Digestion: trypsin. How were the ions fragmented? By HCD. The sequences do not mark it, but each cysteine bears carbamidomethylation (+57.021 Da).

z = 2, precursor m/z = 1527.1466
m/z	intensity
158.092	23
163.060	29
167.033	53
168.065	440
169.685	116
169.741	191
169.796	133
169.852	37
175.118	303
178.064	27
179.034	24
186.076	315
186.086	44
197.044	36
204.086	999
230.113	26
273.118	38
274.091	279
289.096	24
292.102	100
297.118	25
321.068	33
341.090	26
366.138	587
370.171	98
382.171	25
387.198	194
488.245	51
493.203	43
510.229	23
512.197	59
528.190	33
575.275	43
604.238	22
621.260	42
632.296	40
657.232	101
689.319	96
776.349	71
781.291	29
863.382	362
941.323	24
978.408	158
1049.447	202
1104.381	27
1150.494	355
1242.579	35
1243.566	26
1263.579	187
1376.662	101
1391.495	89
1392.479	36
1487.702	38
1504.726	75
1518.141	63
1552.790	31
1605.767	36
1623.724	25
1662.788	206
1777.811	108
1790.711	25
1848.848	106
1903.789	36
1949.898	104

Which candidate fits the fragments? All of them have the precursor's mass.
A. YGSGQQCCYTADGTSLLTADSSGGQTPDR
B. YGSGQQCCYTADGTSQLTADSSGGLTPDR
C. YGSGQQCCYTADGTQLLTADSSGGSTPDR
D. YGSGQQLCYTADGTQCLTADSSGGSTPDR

Candidate C.

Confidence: 0.99
Ion assignments:
y1-NH3+	158.092
y1+	175.118
internal-GQ	186.086
internal-TQ	230.113
y2-NH3+	273.118
internal-QC	289.096
internal-CC	321.068
y3-NH3+	370.171
y3+	387.198
y4+	488.245
b5+	493.203
y5+	575.275
b6-NH3+	604.238
b6+	621.260
y6+	632.296
y7+	689.319
y8+	776.349
b7+	781.291
y9+	863.382
b8+	941.323
y10+	978.408
y11+	1049.447
b9+	1104.381
y12+	1150.494
y13+	1263.579
y14+	1376.662
b12+	1391.495
y15-NH3+	1487.702
y15+	1504.726
parent-H2O++	1518.141
y16+	1605.767
y17+	1662.788
y18+	1777.811
b16+	1790.711
y19+	1848.848
b17+	1903.789
y20+	1949.898